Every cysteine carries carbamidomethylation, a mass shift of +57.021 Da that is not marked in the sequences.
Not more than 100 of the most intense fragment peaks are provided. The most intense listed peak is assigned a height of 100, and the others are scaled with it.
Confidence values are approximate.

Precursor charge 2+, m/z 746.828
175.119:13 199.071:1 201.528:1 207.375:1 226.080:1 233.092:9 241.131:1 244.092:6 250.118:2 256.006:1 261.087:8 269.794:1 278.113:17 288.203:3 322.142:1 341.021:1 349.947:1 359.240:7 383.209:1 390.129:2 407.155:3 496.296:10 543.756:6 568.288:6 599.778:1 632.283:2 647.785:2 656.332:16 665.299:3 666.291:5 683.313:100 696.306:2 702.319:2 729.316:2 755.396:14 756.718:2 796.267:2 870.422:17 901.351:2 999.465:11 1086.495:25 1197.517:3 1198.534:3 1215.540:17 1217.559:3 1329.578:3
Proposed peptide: YNESEDVCHAIR, 0.99
Modifications: only the fixed ones
Molecular formula: C61H93N19O23S
Matched intensity: 55%
Bonds covered: 11 of 11
Species: Bdellovibrio bacteriovorus
Order taken from the database: none
Ions assigned: 175.119 (y1), 226.080 (internal-NE-H2O), 244.092 (internal-NE), 250.118 (a2), 261.087 (b2-NH3), 278.113 (b2), 288.203 (y2), 359.240 (y3), 390.129 (b3-NH3), 407.155 (b3), 496.296 (y4), 543.756 (y9++), 656.332 (y5), 665.299 (y11++), 755.396 (y6), 870.422 (y7), 999.465 (y8), 1086.495 (y9), 1197.517 (y10-H2O), 1215.540 (y10), 1329.578 (y11)

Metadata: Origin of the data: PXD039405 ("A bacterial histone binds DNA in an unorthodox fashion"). Conditions of this sample: organism: Bdellovibrio bacteriovorus; material: cells; extract: whole cell extract; method: Q Exactive, HCD, 120 min gradient. The protease used was trypsin. Fragmentation was carried out by HCD.